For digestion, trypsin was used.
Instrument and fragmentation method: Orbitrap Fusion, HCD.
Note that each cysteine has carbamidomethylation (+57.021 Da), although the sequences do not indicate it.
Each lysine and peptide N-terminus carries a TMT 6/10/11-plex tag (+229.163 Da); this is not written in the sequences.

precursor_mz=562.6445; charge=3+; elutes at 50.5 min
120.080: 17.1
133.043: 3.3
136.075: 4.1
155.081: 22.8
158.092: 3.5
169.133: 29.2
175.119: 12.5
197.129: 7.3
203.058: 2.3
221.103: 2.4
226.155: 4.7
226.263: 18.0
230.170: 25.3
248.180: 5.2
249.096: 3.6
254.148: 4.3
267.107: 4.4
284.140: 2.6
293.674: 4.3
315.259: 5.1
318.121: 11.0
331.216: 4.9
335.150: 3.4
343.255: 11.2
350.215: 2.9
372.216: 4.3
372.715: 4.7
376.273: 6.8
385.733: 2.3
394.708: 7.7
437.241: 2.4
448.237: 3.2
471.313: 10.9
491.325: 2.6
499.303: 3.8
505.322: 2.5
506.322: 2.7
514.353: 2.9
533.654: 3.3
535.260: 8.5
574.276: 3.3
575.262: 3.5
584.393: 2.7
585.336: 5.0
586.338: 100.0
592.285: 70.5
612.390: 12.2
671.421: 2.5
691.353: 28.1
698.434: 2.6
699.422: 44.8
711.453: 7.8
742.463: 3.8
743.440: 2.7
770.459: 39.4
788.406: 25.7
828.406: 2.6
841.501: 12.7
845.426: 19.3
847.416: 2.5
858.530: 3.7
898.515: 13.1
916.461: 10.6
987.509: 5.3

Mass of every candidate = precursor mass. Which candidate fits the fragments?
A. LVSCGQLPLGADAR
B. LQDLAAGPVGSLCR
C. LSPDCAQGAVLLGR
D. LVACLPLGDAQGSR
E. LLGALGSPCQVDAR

Candidate B, LQDLAAGPVGSLCR. The matched b and y ions number 2 for A, 18 for B, 2 for C, 2 for D and 3 for E.

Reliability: high, 99%
Fragment ions: Imm-C(cam) = 133.04; int(GP) = 155.08; y1-NH3 = 158.09; int(PV-CO) = 169.13; y1 = 175.12; int(PV) = 197.13; whole tag = 230.17; int(GPV) = 254.15; a1 = 315.26; y2-NH3 = 318.12; y2 = 335.15; b1 = 343.26; y7²⁺ = 394.71; y3 = 448.24; b2 = 471.31; y4 = 535.26; y5-H2O = 574.28; y5-NH3 = 575.26; b3 = 586.34; y5 = 592.29; y6 = 691.35; b4 = 699.42; a5 = 742.46; b5 = 770.46; y7 = 788.41; y8-NH3 = 828.41; b6 = 841.50; y8 = 845.43; b7 = 898.52; y9 = 916.46; y10 = 987.51